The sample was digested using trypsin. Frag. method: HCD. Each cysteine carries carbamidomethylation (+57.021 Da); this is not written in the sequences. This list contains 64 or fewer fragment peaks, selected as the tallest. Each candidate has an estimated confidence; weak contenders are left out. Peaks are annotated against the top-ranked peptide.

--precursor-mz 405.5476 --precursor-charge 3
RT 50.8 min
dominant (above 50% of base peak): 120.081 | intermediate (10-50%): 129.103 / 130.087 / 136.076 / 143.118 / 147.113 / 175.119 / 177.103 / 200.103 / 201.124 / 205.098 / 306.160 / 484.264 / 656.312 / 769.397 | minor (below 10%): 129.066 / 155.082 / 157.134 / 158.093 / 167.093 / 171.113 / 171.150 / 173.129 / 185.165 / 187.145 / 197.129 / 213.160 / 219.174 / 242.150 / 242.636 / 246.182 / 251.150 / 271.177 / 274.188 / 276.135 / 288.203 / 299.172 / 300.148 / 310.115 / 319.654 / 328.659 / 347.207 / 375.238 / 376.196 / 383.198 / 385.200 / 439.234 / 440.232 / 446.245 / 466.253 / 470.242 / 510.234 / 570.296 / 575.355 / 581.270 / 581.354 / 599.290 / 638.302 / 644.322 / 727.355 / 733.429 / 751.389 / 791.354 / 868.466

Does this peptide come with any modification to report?
Yes, the following: deamidation on N8.

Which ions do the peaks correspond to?
175.119 [y1 +R], 347.207 [y3 +TA], 484.264 [y4 +H], 242.636 [y4(2+)], 599.290 [y5 +N[Deamidated]], 300.148 [y5(2+)], 656.312 [y6 +G], 328.659 [y6(2+)], 769.397 [y7 +L], 385.200 [y7(2+)], 868.466 [y8 +V], 205.098 [b2 +FG], 276.135 [b3 +A], 446.245 [b5 +AV], 158.093 [y1-17], 466.253 [y4-18], 638.302 [y6-18], 319.654 [y6-18(2+)], 751.389 [y7-18], 376.196 [y7-18(2+)], 177.103 [a2], 129.066 [int(GA)], 143.118 [int(AV-28)], 171.113 [int(AV)], 185.165 [int(VL-28)], 200.103 [int(GAA)], 213.160 [int(VL)], 242.150 [int(AAV)], 299.172 [int(GAAV)], 310.115 [int(GN[Deamidated]H)], 120.081 [imm F]

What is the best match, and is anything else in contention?
FGAAVLGN[Deamidated]HTAR [almost certain, 99%]

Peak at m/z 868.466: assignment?
The ion y8 accounts for m/z 868.466: the last 8 residues (VLGNHTAR), charge 1+.

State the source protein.
FK506-binding protein 15 (FKBP15, Q5T1M5), residues 96 to 107.

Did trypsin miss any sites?
No missed sites.